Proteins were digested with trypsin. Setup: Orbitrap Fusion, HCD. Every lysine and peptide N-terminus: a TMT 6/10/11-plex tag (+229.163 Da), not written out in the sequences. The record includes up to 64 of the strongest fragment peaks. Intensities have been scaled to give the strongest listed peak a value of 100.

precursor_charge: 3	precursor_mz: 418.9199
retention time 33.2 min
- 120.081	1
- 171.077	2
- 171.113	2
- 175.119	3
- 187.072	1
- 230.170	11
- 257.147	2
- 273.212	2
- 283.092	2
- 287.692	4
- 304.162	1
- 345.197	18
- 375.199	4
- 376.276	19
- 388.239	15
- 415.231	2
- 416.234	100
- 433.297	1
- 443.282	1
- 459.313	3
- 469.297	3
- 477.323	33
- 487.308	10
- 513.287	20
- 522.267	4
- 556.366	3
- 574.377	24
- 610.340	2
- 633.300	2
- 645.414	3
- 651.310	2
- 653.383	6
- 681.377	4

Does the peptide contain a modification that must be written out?
No, none to report.

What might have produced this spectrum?
DAPPAPTK (99%)

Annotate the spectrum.
mz,ion
416.234,b2
477.323,y2
574.377,y3
513.287,b3
376.276,y1
345.197,b1
388.239,a2
230.170,intact tag
653.383,a5
287.692,y3^2
681.377,b5
459.313,y2-18
645.414,y4
556.366,y3-18
610.340,b4

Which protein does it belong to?
Staphylococcal nuclease domain-containing protein 1 (Tudor-SN, Q9W0S7), residues 16 to 23.

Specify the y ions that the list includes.
y1, y2, y3 and y4.

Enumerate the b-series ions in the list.
b1, b2, b3, b4 and b5.